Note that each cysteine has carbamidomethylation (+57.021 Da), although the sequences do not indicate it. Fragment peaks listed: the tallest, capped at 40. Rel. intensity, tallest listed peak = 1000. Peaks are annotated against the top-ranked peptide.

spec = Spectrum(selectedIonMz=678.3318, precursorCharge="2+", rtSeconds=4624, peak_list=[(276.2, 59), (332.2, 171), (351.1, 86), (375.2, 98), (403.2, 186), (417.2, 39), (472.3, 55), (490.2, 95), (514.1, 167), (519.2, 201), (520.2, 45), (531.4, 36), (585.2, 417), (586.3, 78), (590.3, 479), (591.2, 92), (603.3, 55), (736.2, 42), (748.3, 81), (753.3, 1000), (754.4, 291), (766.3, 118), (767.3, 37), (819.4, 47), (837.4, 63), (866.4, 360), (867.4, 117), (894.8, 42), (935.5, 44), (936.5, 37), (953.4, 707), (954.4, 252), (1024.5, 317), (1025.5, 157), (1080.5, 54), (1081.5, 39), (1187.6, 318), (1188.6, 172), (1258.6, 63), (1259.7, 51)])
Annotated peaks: [(276.2, "y2"), (332.2, "b3"), (375.2, "a4"), (403.2, "b4"), (472.3, "b5-H2O"), (490.2, "b5"), (519.2, "y4"), (520.2, "y4 iso1"), (585.2, "b6-H2O or y10-H2O^2+"), (590.3, "y5"), (591.2, "y5 iso1"), (603.3, "b6"), (748.3, "b7-H2O"), (753.3, "y6"), (754.4, "y6 iso1"), (766.3, "b7"), (767.3, "b7 iso1"), (819.4, "b8-H2O"), (837.4, "b8"), (866.4, "y7"), (867.4, "y7 iso1"), (935.5, "y8-H2O"), (953.4, "y8"), (954.4, "y8 iso1"), (1024.5, "y9"), (1025.5, "y9 iso1"), (1080.5, "b10"), (1081.5, "b10 iso1"), (1187.6, "y10"), (1188.6, "y10 iso1"), (1258.6, "y11"), (1259.7, "y11 iso1")]
Putative peptide: PAYASLYANETR
Confidence: 0.99
Close rivals: n/a
PTMs: none
Elemental formula: C60H90N16O20
Calculated mass: 1354.6517 Da
Precursor error: -2.0 ppm
Share of listed intensity explained: 92%
Bonds covered: 9 of 11
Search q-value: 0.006
Protein's organism: Bdellovibrio bacteriovorus
Measured neutral mass: 1354.649 Da

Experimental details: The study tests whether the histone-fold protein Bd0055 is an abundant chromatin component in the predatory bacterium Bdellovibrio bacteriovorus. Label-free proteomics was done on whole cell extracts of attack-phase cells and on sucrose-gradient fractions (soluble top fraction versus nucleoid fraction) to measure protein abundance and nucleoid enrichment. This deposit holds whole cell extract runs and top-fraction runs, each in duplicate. Peptides were generated by digestion with trypsin. Peptide fragmentation: CID. Fragment tolerance: 0.5 m/z.